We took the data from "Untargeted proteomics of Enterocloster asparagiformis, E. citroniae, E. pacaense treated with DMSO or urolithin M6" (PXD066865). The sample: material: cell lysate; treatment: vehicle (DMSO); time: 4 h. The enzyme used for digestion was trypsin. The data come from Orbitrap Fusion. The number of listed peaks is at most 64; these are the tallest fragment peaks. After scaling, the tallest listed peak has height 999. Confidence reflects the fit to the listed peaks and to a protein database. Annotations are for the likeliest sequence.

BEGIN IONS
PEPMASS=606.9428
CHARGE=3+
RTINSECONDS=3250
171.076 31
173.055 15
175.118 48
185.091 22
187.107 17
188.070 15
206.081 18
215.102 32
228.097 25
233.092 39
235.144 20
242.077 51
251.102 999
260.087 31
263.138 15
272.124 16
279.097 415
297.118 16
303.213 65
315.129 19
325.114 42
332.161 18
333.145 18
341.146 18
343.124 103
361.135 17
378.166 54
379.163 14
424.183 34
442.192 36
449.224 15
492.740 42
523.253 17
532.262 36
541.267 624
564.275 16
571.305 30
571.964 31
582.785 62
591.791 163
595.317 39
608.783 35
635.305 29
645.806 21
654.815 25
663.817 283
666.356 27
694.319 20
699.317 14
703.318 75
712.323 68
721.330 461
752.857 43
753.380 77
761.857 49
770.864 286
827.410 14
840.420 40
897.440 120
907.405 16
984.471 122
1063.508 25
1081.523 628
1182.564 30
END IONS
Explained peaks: 173.055 int DG, 175.118 y1, 185.091 int PS, 187.107 int VD-CO, 215.102 int VD, 235.144 int YV-CO, 242.077 int DGS-H2O, 251.102 a2, 260.087 int DGS, 263.138 int YV, 272.124 int VDG, 279.097 b2, 303.213 y2, 361.135 int DGST, 378.166 b3, 449.224 y8 2+, 492.740 y9 2+, 532.262 y10-H2O 2+, 541.267 y10 2+, 582.785 y11-H2O 2+, 591.791 y11 2+, 595.317 y4, 635.305 y12 2+, 654.815 y13-H2O 2+, 663.817 y13 2+, 666.356 y5, 712.323 y14-H2O 2+, 721.330 y14 2+, 761.857 y15-H2O 2+, 770.864 y15 2+, 840.420 y7, 897.440 y8, 984.471 y9, 1063.508 y10-H2O, 1081.523 y10, 1182.564 y11
Likeliest peptide: DYVDGSTPSGSSAYEKR (high, 99%)
Formula: C76H115N21O31
Calculated monoisotopic mass: 1817.8068 Da
Error: -0.1 ppm
Share of listed intensity explained: 85%
Bonds covered: 13 of 16
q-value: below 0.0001
Observed mass: 1817.807 Da
Stretches of unproven order: D1-Y2, Y14-E15